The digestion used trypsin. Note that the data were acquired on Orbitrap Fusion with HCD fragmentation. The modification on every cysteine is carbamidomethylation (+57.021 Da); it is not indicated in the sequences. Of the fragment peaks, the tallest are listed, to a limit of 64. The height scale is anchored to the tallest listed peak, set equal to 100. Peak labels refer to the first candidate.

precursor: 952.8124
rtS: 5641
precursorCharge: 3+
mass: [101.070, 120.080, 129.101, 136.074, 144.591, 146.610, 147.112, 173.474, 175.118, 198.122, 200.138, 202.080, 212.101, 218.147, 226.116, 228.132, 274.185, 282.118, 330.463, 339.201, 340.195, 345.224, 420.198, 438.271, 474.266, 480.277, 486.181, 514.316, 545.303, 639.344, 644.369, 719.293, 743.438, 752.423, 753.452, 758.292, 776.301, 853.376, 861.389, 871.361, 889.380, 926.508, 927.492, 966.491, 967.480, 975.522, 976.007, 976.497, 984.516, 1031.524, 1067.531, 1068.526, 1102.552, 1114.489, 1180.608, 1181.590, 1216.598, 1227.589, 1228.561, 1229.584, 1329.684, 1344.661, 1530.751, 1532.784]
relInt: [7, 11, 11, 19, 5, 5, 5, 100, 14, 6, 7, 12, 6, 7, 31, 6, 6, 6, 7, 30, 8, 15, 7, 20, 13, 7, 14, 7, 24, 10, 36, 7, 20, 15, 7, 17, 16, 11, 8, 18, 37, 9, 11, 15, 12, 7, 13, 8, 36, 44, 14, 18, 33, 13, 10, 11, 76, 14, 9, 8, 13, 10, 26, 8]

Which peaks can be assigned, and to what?
175.118 -> y1; 274.185 -> y2; 345.224 -> y3; 474.266 -> y4; 545.303 -> y5; 644.369 -> y6; 743.438 -> y7; 1031.524 -> y9; 1102.552 -> y10; 1216.598 -> y11; 1329.684 -> y12; 1530.751 -> y14; 984.516 -> y18^2; 719.293 -> b7; 776.301 -> b8; 889.380 -> b9; 1114.489 -> b11; 1227.589 -> b12; 927.492 -> y17-17^2; 975.522 -> y18-18^2; 976.007 -> y18-17^2; 486.181 -> b5-18; 758.292 -> b8-18; 871.361 -> b9-18; 861.389 -> a9; 198.122 -> int PQ-28; 200.138 -> int NI-28; 202.080 -> int SN; 226.116 -> int PQ; 228.132 -> int NI; 339.201 -> int IPQ; 438.271 -> int PQLV; 639.344 -> int PQLVSN; 101.070 -> imm. Q

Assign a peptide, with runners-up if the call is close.
EGTDTSQGIPQLVSNINACQVVAEAVR (confidence 0.99)

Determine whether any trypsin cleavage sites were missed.
None present.

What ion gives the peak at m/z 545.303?
What appears at m/z 545.303 is y5, namely the last 5 residues (AEAVR), charge 1+.

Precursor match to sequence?
Calc. m/z 952.8101, error +2.5 ppm.

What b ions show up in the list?
b7, b8, b9, b11 and b12.